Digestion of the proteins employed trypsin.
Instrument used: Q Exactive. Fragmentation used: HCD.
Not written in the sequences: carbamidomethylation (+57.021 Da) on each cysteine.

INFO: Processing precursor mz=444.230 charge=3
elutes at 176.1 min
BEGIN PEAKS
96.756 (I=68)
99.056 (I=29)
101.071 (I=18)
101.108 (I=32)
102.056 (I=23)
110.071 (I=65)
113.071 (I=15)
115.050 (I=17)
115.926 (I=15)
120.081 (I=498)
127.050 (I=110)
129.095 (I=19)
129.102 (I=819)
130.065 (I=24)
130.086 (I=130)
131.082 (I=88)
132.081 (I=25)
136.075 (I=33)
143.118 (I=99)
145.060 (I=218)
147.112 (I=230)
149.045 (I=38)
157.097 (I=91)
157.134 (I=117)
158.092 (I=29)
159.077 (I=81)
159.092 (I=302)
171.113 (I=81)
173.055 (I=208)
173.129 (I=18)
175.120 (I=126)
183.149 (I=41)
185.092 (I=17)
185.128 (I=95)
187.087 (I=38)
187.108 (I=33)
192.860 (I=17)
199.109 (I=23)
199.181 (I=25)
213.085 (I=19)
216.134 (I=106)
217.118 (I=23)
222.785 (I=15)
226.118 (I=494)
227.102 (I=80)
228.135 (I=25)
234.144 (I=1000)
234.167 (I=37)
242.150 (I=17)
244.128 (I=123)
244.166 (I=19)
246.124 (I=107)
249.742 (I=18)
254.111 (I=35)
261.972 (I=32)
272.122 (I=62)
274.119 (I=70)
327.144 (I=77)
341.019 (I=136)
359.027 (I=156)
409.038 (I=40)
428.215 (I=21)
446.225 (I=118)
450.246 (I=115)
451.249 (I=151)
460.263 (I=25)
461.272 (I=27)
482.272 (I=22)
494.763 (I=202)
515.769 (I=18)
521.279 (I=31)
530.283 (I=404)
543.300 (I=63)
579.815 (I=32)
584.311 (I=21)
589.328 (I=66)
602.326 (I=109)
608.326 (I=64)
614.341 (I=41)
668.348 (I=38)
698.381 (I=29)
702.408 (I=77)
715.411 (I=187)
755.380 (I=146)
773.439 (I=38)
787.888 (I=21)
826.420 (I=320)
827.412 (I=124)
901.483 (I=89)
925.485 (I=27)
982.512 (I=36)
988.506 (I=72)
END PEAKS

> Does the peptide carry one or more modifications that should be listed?
Yes, namely deamidation on N1.

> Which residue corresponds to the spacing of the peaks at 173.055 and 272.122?
Observed 99.067, residue mass 99.068, matched to valine (V).

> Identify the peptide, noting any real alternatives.
N[Deamidated]GVASWLRPDSK
Posterior probability: 0.99

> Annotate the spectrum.
147.112 → y1
234.144 → y2
446.225 → y4
602.326 → y5
715.411 → y6
901.483 → y7
451.249 → y7^2
988.506 → y8
494.763 → y8^2
530.283 → y9^2
579.815 → y10^2
608.326 → y11^2
173.055 → b2
272.122 → b3
982.512 → b9
129.102 → y1-H2O
130.086 → y1-NH3
216.134 → y2-H2O
217.118 → y2-NH3
428.215 → y4-H2O
584.311 → y5-H2O
698.381 → y6-NH3
521.279 → y9-H2O^2
254.111 → b3-H2O
145.060 → a2
244.128 → a3
131.082 → AS-CO internal
143.118 → VA-CO internal
157.097 → GV internal
159.077 → AS internal
171.113 → VA internal
185.092 → PD-CO internal
213.085 → PD internal
228.135 → GVA internal
246.124 → SW-CO internal
274.119 → SW internal
482.272 → LRPD internal
543.300 → SWLR internal
101.108 → Imm-K
159.092 → Imm-W